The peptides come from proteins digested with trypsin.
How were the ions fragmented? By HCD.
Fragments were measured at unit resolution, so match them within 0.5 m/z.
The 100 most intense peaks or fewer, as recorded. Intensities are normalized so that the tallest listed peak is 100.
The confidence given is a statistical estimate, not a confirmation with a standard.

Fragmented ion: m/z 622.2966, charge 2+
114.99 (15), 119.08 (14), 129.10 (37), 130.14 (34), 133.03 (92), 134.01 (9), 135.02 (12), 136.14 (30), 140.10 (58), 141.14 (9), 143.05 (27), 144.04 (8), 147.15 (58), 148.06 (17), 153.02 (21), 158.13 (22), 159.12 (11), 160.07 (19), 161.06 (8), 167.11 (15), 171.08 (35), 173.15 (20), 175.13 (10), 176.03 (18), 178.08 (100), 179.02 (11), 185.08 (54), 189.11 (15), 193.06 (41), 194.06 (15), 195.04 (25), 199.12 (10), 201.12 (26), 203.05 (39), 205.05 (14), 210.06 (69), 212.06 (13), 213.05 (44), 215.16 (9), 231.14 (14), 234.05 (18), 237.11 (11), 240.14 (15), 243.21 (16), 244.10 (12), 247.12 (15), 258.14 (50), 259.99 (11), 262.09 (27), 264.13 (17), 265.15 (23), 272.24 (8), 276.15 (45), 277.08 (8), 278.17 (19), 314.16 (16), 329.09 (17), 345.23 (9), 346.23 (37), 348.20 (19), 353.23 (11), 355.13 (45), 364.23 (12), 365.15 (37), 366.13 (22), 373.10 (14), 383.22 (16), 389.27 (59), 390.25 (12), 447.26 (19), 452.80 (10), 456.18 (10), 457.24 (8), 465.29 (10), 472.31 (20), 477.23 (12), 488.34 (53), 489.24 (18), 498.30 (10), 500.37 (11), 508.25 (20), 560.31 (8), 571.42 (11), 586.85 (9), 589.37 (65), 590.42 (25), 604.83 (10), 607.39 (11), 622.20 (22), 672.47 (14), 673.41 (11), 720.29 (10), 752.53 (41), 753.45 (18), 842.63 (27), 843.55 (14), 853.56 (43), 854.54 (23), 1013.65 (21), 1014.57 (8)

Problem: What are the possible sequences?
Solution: ETC(+57.02)TYTVLEK (99%)

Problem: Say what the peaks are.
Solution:
y1 +K: 147.15
y2 +E: 276.15
y3 +L: 389.27
y4 +V: 488.34
y5 +T: 589.37
y6 +Y: 752.53
y7 +T: 853.56
y8 +C(+57.02): 1013.65
b2 +ET: 231.14
y1-18: 129.10
y5-18: 571.42
b2-18: 213.05
b3-18: 373.10
a2: 203.05
Y immonium: 136.14
y3+i: 390.25
y4+i: 489.24
y5+i: 590.42
y6+i: 753.45
y7+i: 854.54
y8+i: 1014.57

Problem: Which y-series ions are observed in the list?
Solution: y1, y2, y3, y4, y5, y6, y7 and y8.

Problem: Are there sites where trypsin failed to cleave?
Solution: There are none.

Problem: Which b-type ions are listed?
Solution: b2.